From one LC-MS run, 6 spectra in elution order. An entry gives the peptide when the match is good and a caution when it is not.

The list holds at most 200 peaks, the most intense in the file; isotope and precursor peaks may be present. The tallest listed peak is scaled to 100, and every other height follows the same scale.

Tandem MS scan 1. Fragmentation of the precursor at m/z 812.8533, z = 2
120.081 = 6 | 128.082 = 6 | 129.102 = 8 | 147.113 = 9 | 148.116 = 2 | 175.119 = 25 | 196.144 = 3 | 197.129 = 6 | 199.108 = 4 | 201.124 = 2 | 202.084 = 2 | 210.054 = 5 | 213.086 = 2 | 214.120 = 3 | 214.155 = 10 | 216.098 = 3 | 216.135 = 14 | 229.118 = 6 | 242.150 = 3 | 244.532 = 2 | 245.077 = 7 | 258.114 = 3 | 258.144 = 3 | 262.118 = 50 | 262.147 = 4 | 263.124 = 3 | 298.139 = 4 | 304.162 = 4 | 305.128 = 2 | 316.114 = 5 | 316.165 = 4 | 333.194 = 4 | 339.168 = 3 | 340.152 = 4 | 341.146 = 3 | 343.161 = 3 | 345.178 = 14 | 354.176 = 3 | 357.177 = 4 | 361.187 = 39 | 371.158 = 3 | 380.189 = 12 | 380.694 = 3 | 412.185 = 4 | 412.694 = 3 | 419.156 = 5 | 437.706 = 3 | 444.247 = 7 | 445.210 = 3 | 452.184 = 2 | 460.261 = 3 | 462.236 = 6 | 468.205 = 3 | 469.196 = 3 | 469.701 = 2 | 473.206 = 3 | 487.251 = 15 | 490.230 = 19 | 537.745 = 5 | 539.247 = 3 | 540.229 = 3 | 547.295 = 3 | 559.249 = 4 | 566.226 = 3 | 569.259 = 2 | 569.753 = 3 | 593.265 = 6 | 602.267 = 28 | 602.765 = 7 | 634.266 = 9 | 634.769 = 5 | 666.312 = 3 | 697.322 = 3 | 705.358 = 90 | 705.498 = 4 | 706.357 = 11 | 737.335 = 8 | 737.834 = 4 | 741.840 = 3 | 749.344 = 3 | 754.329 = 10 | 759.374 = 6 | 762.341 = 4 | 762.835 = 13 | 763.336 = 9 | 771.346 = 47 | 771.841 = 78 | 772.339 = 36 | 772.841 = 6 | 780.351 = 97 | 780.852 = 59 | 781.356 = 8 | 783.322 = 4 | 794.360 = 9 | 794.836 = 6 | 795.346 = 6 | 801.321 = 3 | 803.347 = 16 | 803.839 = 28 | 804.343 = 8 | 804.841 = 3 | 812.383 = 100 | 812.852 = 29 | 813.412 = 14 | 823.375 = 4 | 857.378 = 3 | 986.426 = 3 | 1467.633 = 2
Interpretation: QLDEAEDEM[+15.9949]SRER isolated at M+1
Est. probability: 0.95
Alternatives: -
Modified residues: oxidation on M9; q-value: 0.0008; Order not fixed by the main ion series: Q1-L2, E4-D7, E8-M9
Ions assigned: prec-CH4SO^2 780.351, prec-CH4SO^2 iso1 780.852, y10-CH4SO^2 602.267, prec-NH3^2 803.839, y1 175.119, prec-H2O^2 803.347, y6-CH4SO^2 380.189, a2 214.155, y10^2 634.266, prec-CH4SO^2 iso2 781.356, prec-NH3^2 iso1 804.343, y10-CH4SO^2 iso1 602.765, y6-CH4SO 759.374, y10^2 iso1 634.769, y2 304.162, b7-H2O 783.322, b3-NH3 340.152, y6^2 412.185, b3 357.177, y6 823.375, b2 242.150, b4-NH3 469.196, y6-CH4SO^2 iso1 380.694, b5-H2O 539.247, b3-H2O 339.168, y4 547.295, b4-H2O 468.205, b7 801.321, b5-NH3 540.229, prec-NH3^2 iso2 804.841, y3 460.261

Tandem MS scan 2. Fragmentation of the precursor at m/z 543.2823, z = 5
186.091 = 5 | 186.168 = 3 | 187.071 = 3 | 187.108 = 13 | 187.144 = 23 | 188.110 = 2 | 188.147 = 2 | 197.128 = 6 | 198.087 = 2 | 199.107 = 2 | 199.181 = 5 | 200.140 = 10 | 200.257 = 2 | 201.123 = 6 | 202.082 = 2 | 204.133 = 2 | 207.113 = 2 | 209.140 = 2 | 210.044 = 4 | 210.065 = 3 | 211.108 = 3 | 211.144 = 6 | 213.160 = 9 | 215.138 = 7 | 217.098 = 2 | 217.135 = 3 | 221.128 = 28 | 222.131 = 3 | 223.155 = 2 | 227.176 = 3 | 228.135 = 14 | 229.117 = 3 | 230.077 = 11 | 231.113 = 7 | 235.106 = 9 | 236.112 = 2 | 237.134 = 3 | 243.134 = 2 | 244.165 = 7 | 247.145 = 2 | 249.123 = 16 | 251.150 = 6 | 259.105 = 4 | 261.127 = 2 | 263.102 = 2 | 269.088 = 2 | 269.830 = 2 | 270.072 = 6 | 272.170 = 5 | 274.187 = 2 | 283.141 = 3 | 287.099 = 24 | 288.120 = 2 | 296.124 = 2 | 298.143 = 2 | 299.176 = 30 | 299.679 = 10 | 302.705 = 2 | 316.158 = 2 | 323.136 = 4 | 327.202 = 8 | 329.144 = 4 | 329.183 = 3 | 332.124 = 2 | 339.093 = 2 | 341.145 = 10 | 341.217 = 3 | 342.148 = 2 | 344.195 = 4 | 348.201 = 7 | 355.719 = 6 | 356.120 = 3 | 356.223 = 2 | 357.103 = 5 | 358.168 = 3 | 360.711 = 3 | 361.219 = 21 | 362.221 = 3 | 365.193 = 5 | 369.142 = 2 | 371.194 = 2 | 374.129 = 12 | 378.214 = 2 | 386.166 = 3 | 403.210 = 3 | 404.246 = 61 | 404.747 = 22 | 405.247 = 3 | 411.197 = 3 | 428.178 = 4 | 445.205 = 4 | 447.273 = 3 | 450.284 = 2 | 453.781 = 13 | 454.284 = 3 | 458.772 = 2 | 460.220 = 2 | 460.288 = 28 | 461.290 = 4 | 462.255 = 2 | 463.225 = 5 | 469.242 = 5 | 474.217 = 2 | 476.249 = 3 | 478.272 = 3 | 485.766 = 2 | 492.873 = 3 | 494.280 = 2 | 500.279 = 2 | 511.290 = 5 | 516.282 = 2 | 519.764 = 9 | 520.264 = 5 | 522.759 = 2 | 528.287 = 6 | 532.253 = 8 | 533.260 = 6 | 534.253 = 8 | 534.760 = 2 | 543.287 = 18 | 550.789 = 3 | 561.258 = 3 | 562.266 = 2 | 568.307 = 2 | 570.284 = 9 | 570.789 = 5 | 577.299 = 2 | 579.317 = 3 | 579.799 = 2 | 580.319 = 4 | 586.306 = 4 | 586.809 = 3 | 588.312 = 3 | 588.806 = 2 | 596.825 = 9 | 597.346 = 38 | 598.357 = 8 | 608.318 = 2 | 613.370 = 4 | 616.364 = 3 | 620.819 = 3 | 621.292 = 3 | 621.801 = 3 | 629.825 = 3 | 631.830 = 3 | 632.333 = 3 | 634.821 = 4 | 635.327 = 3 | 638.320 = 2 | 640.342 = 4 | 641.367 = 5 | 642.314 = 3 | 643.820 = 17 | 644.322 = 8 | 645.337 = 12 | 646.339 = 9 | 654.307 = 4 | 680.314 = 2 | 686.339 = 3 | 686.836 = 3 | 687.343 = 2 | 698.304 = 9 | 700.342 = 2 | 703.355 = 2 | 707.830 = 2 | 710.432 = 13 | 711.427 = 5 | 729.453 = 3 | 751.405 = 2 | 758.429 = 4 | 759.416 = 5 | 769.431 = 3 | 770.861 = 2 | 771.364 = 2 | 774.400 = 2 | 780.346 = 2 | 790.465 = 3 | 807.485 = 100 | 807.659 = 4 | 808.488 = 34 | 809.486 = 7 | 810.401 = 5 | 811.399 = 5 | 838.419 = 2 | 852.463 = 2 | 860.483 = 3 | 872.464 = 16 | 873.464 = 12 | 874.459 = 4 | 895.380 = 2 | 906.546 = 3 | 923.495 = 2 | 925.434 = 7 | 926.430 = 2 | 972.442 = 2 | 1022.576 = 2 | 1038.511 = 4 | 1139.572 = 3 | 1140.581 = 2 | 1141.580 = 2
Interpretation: FTINLHSK[+58.0055]TADFSGNDVPLHVSVR
Est. probability: 0.60
Alternatives: -
Ions assigned: y7 807.485, y7^2 404.246, y5 597.346, y7 iso1 808.488, y5^2 299.176, a2 221.128, y4 460.288, internal GND 287.099, internal TI-CO 187.144, y7^2 iso1 404.747, y3 361.219, b11^2 643.820, b2 249.123, internal IN 228.135, internal VS 187.108, y8^2 453.781, y6 710.432, internal SGND 374.129, internal ND 230.077, y5^2 iso1 299.679, internal IN-CO 200.140, internal FS 235.106, y11^2 596.825, b11^2 iso1 644.322, internal TI 215.138, b2-H2O 231.113, y7 iso2 809.486, internal PLH 348.201, y6^2 355.719, internal LH 251.150, internal VP 197.128, internal PL 211.144, y9^2 511.290, internal NLH 365.193, b3-H2O 344.195, internal NDV 329.144, b11-H2O^2 634.821, y4 iso1 461.290, y5-NH3 580.319, internal SGN 259.105, y12^2 640.342, b10^2 586.306, internal VPLH 447.273, internal TIN 329.183, internal INL 341.217, y7-NH3 790.465, y8 906.546, b9^2 550.789, y12-NH3^2 iso1 632.333, y11-NH3^2 588.312, internal HV 237.134, internal HSK[+58.0055] 411.197, y7^2 iso2 405.247, b11-H2O^2 iso1 635.327, a2 iso1 222.131, b10^2 iso1 586.809, internal GNDV 386.166, b4 476.249, y12-NH3^2 631.830, y8^2 iso1 454.284, internal AD 187.071, y3 iso1 362.221, internal FS-CO 207.113, b10-H2O^2 577.299, internal DF 263.102, internal HV-CO 209.140, y2 274.187, internal K[+58.0055]TAD 474.217, y6^2 iso1 356.223, internal LH-CO 223.155, internal TI-CO iso1 188.147, internal ND-CO 202.082, internal FS-H2O 217.098, y7^3 269.830, internal VS iso1 188.110, internal FS iso1 236.112, internal TAD 288.120

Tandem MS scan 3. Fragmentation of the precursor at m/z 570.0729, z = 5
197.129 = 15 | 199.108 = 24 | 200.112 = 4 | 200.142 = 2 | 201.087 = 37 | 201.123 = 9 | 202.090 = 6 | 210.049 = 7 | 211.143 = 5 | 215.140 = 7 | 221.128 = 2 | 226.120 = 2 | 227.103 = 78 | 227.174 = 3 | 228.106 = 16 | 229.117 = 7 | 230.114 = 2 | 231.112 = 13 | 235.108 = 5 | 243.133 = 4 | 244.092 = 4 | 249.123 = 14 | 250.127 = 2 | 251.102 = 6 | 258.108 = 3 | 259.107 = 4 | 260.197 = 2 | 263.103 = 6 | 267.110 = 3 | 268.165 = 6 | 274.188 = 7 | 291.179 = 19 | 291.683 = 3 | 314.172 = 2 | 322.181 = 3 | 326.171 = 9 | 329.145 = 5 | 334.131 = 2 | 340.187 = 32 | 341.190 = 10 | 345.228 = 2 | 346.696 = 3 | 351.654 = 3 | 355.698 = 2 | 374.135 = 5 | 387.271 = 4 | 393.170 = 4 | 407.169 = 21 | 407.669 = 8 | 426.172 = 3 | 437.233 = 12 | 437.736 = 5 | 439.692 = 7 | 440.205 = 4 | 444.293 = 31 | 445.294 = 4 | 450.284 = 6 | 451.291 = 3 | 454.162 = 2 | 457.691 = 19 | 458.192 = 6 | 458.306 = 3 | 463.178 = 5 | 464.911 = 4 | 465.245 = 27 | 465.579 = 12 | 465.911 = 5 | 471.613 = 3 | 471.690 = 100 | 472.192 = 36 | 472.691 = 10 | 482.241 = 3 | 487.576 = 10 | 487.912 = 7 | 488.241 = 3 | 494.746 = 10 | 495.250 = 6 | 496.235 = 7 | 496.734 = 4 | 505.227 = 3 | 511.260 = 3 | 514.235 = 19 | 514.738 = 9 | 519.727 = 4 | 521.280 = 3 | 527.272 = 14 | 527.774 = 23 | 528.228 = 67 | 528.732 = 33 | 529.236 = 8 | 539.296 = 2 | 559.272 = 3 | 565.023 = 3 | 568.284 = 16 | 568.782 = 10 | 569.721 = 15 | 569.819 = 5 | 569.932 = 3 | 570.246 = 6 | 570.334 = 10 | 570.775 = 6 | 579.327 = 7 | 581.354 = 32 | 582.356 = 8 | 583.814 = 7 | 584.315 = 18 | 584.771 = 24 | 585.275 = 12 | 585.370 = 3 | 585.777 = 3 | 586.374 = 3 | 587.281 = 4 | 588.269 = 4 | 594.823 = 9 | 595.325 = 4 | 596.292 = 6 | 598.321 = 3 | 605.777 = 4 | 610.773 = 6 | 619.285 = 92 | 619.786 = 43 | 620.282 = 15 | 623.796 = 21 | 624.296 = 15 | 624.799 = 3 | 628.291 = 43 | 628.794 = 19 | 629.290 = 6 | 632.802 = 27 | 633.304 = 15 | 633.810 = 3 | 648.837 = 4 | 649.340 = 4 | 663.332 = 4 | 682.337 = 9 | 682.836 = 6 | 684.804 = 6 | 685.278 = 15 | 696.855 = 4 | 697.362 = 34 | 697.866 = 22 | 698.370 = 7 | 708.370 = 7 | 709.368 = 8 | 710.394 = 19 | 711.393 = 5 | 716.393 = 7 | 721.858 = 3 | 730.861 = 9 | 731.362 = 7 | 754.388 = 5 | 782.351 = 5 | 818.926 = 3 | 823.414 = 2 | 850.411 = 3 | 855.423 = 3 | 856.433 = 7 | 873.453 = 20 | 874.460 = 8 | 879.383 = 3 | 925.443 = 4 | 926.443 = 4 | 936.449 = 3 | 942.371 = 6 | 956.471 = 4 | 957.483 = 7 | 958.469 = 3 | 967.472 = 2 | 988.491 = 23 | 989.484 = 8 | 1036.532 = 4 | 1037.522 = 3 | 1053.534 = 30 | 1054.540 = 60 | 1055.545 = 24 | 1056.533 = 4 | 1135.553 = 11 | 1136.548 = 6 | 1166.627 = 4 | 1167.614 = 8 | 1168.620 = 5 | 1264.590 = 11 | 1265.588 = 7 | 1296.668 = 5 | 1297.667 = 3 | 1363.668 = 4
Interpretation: M[+15.9949]N[+0.9840]REHQELLSMPVEFDYEHGLVR
Est. probability: 0.90
Alternatives: MN[+0.9840]REH[+15.9949]QELLSMPVEFDYEHGLVR (0.05)
Modified residues: oxidation on M1 and deamidation on N2; Error: +4.1 ppm; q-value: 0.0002; Order not fixed by the main ion series: M1-H5, V22-R23
Ions assigned (first sequence): b7^2 471.690, b10-H2O^2 619.285, b8^2 528.228, b10-H2O^2 iso1 619.786, b10^2 628.291, b7^2 iso1 472.192, b8^2 iso1 528.732, y5 581.354, y4 444.293, y10^2 632.802, b9^2 584.771, y8 988.491, b6^2 407.169, y10-H2O^2 623.796, y7 873.453, y6 710.394, y5^2 291.179, b10^2 iso1 628.794, y9^2 568.284, y10-H2O^2 iso1 624.296, y10^2 iso1 633.304, b5 685.278, b10-H2O^2 iso2 620.282, internal PV 197.129, y7^2 437.233, b9^2 iso1 585.275, y10 1264.590, y9 1135.553, y8^2 494.746, y9^2 iso1 568.782, b7^2 iso2 472.691, y12^3 487.576, internal LS 201.123, y11^2 682.337, internal PVE 326.171, y12^2 730.861, y5 iso1 582.356, b8^2 iso2 529.236, b6^2 iso1 407.669, y7 iso1 874.460, y12^3 iso1 487.912, y7-NH3 856.433, y2 274.188, internal EL-CO 215.140, internal VE 229.117, y10 iso1 1265.588, y12^2 iso1 731.362, y8^2 iso1 495.250, b11-H2O^2 684.804, internal FD 263.103, b7 942.371, y9 iso1 1136.548, y11^2 iso1 682.836, b7-NH3^2 463.178, internal FD-CO 235.108, y7^2 iso1 437.736, y6 iso1 711.393, y4 iso1 445.294, y3 387.271, internal EL 243.133, internal PVEFD 588.269, y11 1363.668, internal LL 227.174, y10-H2O^2 iso2 624.799, y10^2 iso2 633.810, internal EH 267.110, internal QE 258.108, y6-H2O^2 346.696, b9^2 iso2 585.777, y12-H2O^2 721.858, y5^2 iso1 291.683, y9-H2O^2 559.272, y6^2 355.698, internal QE-CO 230.114, b5-H2O^2 334.131

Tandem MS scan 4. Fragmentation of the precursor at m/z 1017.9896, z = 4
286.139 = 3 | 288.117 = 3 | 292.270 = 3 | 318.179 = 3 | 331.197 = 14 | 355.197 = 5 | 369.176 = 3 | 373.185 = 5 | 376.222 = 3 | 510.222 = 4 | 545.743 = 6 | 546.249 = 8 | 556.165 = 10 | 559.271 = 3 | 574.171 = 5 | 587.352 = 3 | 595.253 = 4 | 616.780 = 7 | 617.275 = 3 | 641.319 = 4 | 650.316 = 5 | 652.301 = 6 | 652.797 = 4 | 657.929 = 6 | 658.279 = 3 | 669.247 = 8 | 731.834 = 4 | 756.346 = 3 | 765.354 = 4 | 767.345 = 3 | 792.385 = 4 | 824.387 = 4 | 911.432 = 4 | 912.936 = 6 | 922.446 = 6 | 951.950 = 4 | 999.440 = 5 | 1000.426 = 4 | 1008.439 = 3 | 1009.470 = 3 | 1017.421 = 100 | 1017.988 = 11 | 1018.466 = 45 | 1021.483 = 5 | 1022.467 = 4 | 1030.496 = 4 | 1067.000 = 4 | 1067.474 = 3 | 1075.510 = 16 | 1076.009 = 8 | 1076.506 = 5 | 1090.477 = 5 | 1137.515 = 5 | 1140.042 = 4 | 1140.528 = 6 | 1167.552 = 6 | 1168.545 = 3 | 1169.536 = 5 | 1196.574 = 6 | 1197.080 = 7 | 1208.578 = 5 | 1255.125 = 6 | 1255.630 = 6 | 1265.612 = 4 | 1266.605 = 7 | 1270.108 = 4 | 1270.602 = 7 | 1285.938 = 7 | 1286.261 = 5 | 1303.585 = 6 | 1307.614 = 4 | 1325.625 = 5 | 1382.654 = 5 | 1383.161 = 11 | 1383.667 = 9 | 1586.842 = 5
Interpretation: AAAPEKPDAEHDAPQFIEPLDSIDRMEFQSAHFQTK isolated at M+2
Est. probability: 0.80
Alternatives: AAAPEKPDAEHDAPQ[+0.9840]FIEPLDSIDRMEFQSAHFQTK isolated at M+1 (0.10)
Ions assigned (first sequence): y18^2 1075.510, y23^2 iso1 1383.161, y23^2 iso2 1383.667, y18^2 iso1 1076.009, b12^2 616.780, y20^2 iso1 1197.080, y21^2 iso1 1270.602, y15^2 912.936, b13^2 652.301, y20^2 1196.574, b13 1303.585, y22-NH3^2 1325.625, internal PEK 355.197, y23^2 1382.654, b11^3 373.185, y18^2 iso2 1076.506, y21^2 1270.108, b35^3 1307.614, y19^2 1140.042, y18-NH3^2 1067.000, b13^2 iso1 652.797, b15-NH3^2 756.346, b11^2 559.271, internal AAPE 369.176, y3 376.222

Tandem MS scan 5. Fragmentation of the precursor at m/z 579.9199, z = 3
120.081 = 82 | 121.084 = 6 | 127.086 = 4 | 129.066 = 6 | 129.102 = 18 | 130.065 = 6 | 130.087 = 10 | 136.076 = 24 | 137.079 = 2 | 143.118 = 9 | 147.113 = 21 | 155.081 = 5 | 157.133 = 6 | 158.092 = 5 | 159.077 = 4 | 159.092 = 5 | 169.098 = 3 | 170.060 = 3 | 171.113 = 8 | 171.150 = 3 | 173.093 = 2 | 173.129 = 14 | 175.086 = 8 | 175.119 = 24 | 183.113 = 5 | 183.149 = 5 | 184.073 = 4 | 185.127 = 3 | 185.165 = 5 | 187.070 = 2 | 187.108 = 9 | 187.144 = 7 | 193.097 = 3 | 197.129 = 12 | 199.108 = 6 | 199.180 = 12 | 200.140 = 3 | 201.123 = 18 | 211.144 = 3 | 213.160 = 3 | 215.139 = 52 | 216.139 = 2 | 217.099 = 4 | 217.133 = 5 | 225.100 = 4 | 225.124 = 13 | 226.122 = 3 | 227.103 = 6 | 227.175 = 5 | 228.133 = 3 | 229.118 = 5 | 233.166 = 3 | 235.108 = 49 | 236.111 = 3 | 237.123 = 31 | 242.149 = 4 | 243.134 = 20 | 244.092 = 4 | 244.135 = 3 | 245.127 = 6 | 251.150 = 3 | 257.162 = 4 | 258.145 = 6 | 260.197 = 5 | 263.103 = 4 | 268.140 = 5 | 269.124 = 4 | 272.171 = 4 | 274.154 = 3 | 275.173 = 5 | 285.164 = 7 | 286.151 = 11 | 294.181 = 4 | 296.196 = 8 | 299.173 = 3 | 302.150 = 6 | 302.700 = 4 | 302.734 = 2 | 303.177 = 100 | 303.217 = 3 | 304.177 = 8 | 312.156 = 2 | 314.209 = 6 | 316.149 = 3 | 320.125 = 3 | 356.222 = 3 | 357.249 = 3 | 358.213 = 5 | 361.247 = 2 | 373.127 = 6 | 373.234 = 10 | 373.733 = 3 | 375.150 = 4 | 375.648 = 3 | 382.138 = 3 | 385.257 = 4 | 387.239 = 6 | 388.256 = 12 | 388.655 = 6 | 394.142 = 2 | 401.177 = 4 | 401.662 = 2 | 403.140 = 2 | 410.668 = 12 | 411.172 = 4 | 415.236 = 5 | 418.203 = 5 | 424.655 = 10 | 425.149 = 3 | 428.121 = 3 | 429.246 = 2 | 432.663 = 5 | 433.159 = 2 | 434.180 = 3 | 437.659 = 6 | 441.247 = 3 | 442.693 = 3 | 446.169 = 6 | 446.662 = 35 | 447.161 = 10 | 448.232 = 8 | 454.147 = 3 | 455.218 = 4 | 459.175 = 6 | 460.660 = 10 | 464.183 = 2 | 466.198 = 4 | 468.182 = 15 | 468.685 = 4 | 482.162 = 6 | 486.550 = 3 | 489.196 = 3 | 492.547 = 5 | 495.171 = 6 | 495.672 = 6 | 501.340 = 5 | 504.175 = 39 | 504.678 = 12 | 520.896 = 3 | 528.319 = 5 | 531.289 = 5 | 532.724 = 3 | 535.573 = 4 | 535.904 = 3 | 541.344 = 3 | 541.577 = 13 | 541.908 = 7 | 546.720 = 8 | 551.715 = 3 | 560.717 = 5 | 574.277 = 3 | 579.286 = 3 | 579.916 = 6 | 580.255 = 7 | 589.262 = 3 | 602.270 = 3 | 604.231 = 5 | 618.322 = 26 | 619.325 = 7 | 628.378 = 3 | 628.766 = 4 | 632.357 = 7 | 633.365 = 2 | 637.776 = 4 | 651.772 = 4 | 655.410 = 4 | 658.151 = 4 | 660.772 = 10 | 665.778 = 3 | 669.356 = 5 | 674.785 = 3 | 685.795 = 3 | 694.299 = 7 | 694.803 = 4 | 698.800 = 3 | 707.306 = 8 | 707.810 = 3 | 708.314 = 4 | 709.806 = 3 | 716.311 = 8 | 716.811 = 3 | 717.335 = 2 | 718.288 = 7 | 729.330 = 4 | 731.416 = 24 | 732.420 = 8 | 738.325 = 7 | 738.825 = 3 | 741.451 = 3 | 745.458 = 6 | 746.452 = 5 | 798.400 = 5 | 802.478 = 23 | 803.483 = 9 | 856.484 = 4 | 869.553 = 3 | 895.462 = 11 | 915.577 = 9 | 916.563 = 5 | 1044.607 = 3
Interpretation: DFGTNAFTDISLDQR with a calcium ion in place of two protons (+37.947 Da) (unlocalised)
Est. probability: 0.90
Alternatives: -
Ions assigned: y2 303.177, Imm-F 120.081, a2 235.108, y5 618.322, y1 175.119, y14^3 541.577, y2-NH3 286.151, internal ISL-H2O 296.196, y2 iso1 304.177, y2-H2O 285.164, prec^3 iso1 580.255, y14^3 iso1 541.908, y5 iso1 619.325, y13^2 738.325, internal ISL 314.209, prec^3 579.916, Imm-F iso1 121.084, y4 531.289, y1-NH3 158.092, y3 418.203, y3-NH3 401.177, b2 263.103, a2 iso1 236.111, y7-NH3^2 434.180, y10^2 602.270, internal SLD 316.149, y7^2 442.693, y13^2 iso1 738.825, b3 320.125

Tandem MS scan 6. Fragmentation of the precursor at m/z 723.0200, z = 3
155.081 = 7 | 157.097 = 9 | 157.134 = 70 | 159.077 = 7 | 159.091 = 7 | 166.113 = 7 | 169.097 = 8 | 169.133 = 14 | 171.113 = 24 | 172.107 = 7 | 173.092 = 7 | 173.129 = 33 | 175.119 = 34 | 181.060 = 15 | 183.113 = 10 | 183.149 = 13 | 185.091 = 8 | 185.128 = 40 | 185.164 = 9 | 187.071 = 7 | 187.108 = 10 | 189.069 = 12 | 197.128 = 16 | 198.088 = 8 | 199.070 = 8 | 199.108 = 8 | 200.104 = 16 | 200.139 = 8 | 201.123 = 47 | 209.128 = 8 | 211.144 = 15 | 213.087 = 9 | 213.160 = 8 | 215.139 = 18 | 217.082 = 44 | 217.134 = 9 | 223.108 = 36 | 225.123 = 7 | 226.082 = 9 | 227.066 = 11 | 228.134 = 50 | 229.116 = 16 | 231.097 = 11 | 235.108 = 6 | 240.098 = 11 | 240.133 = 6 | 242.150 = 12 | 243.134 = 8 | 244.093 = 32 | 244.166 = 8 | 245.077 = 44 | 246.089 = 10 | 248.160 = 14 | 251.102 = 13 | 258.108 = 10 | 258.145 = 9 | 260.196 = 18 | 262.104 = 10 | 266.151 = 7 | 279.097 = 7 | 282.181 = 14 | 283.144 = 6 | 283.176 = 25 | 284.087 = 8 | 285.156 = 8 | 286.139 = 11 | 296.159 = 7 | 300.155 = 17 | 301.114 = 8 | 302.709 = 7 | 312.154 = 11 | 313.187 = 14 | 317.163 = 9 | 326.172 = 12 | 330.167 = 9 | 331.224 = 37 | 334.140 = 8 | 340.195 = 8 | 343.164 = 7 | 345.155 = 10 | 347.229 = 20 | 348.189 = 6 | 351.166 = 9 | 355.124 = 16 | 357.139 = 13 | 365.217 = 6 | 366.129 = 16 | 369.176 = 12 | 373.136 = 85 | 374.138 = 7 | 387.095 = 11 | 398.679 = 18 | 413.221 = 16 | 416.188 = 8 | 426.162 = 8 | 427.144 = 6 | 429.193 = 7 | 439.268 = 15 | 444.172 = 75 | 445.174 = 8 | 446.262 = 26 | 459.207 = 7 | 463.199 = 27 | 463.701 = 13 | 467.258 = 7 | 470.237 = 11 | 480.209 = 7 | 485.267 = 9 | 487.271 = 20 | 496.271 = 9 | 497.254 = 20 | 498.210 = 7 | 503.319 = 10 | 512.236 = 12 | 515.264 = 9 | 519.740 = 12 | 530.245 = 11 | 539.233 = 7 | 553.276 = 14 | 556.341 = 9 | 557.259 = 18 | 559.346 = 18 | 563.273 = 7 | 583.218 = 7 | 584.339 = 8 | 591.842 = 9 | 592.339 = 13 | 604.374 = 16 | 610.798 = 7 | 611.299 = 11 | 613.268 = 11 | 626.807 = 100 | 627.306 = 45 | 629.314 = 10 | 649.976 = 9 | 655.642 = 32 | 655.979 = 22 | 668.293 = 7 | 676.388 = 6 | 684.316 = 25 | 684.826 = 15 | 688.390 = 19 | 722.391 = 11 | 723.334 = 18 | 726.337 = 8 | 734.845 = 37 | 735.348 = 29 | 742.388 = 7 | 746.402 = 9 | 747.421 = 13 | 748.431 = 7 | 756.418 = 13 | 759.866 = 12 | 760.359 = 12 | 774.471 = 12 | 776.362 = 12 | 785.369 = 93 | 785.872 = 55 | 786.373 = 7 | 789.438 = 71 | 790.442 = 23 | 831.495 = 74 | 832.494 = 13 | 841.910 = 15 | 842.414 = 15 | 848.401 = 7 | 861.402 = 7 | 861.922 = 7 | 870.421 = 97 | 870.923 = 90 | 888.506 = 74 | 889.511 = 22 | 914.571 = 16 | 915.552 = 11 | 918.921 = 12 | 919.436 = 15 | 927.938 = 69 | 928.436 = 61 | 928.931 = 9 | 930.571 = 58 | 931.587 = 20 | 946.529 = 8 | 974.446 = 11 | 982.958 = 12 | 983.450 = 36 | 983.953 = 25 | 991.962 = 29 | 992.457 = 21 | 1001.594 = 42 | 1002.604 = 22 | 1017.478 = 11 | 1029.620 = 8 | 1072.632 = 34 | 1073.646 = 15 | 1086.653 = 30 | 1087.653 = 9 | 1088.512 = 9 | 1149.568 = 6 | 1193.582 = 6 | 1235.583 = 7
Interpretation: ALQDGLTTDFASGFISN[-17.0265]DRR
Est. probability: 0.70
Alternatives: -
Ions assigned: y11^2 626.807, y16^2 870.421, y14^2 785.369, y16^2 iso1 870.923, a2 157.134, y17^2 927.938, y17^2 iso1 928.436, y14^2 iso1 785.872, y11^2 iso1 627.306, b2 185.128, y13^2 734.845, y18-NH3^2 983.450, y1 175.119, y18^2 991.962, y13^2 iso1 735.348, y12^2 684.316, y18-NH3^2 iso1 983.953, y18^2 iso1 992.457, y15^2 841.910, y15^2 iso1 842.414, b3 313.187, y10^2 553.276, y14-H2O^2 776.362, y18-H2O^2 982.958, y9-NH3 1017.478, internal DGL 286.139, y5-NH3 613.268, y17^2 iso2 928.931, y10-NH3 1088.512, internal DFA 334.140, y13-NH3^2 726.337, internal QDG 301.114, y11-NH3 1235.583, y14^2 iso2 786.373, y2^2 166.113, b3-NH3 296.159, internal FIS 348.189

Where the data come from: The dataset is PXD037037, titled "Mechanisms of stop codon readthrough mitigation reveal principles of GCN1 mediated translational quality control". The study covers Caenorhabditis elegans and Homo sapiens. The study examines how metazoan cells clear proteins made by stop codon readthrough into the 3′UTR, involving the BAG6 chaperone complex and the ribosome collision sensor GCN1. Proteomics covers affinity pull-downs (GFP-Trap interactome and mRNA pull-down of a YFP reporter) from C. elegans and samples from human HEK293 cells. Worm lysates were used for GFP-Trap or UV-crosslinked biotinylated-probe mRNA pull-down. Bound proteins were digested on-bead with the iST kit (trypsin) and measured label-free on a Q Exactive HF. Protease used: trypsin. The fragmentation method was HCD, and the measurements were made on Q Exactive HF.